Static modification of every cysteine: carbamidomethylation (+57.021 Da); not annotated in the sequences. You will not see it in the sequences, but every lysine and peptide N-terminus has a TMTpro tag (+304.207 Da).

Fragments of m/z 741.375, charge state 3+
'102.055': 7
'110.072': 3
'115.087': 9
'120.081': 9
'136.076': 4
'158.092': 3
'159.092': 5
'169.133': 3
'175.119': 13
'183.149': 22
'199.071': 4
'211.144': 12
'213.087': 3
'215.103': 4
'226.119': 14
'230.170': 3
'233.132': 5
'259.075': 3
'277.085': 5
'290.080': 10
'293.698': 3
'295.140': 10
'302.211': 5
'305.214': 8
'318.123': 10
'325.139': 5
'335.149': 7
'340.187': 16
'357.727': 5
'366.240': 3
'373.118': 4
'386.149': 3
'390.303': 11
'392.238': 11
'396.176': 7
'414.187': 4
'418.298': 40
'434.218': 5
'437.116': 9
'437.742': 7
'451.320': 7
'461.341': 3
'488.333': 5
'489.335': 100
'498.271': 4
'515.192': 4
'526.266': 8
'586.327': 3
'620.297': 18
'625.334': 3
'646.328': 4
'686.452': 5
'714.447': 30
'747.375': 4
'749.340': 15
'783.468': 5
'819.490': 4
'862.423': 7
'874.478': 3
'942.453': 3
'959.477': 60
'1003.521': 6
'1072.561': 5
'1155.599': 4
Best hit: IAPQCEM(+15.99)IPIEWVCR
Confidence: very strong
Not ruled out: none close
Mods: oxidation on M7; Formula: C91[13C]7H157N23[15N]2O27S3; Calculated mass: 2221.1018 Da; Matched intensity: 76%; Backbone bonds with an ion: 13 of 14; Source protein: Bifunctional phosphoribosylaminoimidazole carboxylase/phosphoribosylaminoimidazole succinocarboxamide synthetase (PAICS, P22234); Position in protein: 87-101; Residues whose order the peaks leave open: P3-Q4
Peak labels: y_1 = 175.12, y_2 = 335.15, y_3 = 434.22, y_4 = 620.30, y_5 = 749.34, y_6 = 862.42, y_7 = 959.48, y_8 = 1072.56, b_1 = 418.30, b_2 = 489.34, b_4 = 714.45, b_5 = 874.48, b_6 = 1003.52, y_1-NH3 = 158.09, y_2-NH3 = 318.12, y_7-NH3 = 942.45, y_9-CH4SO = 1155.60, a_1 = 390.30, a_2 = 461.34, a_4 = 686.45, int(IP-CO) = 183.15, int(IP) = 211.14, int(PQ) = 226.12, int(EM(+15.99)-H2O) = 259.08, int(EM(+15.99)) = 277.09, int(CE) = 290.08, int(PIE) = 340.19, int(PQC) = 386.15, int(CEM(+15.99)) = 437.12, int(PQCE) = 515.19, int(PIEW) = 526.27, int(PIEWV) = 625.33, imm E = 102.06, imm W = 159.09, intact tag = 305.21

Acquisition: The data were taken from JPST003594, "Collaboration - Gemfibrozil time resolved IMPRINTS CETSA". This one is from Homo sapiens. Experimental condition: strain: PC3; fraction: 12. The proteins were cleaved with trypsin. Instrument: Q Exactive; fragmentation: HCD.